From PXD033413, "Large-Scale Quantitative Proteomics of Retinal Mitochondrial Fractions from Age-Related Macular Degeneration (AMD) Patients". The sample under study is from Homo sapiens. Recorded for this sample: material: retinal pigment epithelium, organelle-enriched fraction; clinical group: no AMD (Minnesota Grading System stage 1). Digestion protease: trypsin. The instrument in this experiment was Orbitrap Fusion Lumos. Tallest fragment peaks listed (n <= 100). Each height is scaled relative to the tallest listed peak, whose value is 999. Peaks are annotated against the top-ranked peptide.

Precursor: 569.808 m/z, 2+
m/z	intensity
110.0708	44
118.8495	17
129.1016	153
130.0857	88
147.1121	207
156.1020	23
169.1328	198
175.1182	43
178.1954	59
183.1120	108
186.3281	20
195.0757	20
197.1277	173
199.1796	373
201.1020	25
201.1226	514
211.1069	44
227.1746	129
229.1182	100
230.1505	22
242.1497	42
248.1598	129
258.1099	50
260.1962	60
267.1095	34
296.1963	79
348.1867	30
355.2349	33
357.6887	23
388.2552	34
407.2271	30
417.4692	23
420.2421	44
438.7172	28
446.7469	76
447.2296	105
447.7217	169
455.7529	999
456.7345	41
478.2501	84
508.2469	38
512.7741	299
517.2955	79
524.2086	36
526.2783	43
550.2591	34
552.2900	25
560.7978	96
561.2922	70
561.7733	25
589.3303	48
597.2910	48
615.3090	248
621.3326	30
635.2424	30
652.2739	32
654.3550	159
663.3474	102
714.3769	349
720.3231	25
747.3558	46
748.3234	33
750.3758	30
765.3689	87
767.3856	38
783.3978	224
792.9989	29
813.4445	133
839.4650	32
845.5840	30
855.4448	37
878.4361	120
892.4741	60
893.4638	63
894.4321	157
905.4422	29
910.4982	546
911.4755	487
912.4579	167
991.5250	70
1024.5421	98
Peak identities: 110.0708 -> Imm-H, 129.1016 -> y1-H2O, 130.0857 -> y1-NH3, 147.1121 -> y1, 169.1328 -> int(VP-CO), 197.1277 -> int(VP), 201.1226 -> a2, 211.1069 -> b2-H2O, 229.1182 -> b2, 230.1505 -> y2-H2O, 248.1598 -> y2, 296.1963 -> int(VPV), 357.6887 -> y6++, 407.2271 -> y7++, 446.7469 -> y8-H2O++, 455.7529 -> y8++, 478.2501 -> y4, 560.7978 -> p-H2O++, 561.2922 -> p-NH3++, 615.3090 -> y5, 663.3474 -> int(PVVHTE), 714.3769 -> y6, 813.4445 -> y7, 893.4638 -> y8-NH3, 910.4982 -> y8
Candidate: EVPVVHTETK
Chance of being right: 99%
Explained intensity: 52%
Bonds covered: 7 of 9
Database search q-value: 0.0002
Source protein: Band 4.1-like protein 3 (EPB41L3, Q9Y2J2)
Location: 974-983
Precursor neutral mass: 1137.601 Da